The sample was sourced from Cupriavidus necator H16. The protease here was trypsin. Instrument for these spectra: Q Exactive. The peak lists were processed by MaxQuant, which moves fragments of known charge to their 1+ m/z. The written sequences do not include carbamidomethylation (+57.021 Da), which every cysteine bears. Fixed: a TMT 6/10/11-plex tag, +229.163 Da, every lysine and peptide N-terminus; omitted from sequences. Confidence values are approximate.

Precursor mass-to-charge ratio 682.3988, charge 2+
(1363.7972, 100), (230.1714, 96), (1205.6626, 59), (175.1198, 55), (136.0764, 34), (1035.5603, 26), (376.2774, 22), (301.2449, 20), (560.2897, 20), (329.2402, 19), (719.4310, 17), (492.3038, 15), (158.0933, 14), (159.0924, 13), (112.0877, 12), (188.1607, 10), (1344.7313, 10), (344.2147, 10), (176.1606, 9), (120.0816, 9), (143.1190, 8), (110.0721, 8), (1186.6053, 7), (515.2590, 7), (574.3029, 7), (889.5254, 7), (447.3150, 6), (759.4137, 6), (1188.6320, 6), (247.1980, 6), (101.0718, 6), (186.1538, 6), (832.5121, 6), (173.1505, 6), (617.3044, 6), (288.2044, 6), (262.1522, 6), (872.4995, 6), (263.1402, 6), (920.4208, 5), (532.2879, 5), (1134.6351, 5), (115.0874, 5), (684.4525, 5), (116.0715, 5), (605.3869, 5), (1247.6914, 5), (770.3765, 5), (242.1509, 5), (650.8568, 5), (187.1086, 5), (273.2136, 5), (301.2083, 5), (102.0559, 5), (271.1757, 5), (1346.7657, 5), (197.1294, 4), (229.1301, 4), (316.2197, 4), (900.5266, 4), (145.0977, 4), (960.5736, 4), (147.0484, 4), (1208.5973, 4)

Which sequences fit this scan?
VYINIGAGTAR
Probability correct: 99%
Other possibilities: none found

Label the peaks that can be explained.
imm R-NH3: 112.09
imm Y: 136.08
y1-NH3: 158.09
y1: 175.12
y2-NH3: 229.13
whole tag: 230.17
int. IGA: 242.15
a1: 301.24
b1: 329.24
b2: 492.30
y6-NH3: 515.26
y6: 532.29
b3: 605.39
b4: 719.43
y8: 759.41
b5: 832.51
y9: 872.50
b7: 960.57
y10: 1035.56
precursor: 1363.80

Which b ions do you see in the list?
b1, b2, b3, b4, b5 and b7.

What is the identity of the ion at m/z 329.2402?
The peak at m/z 329.2402 is b1: the first residue (V), charge 1+.

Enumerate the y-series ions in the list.
y1, y6, y8, y9 and y10.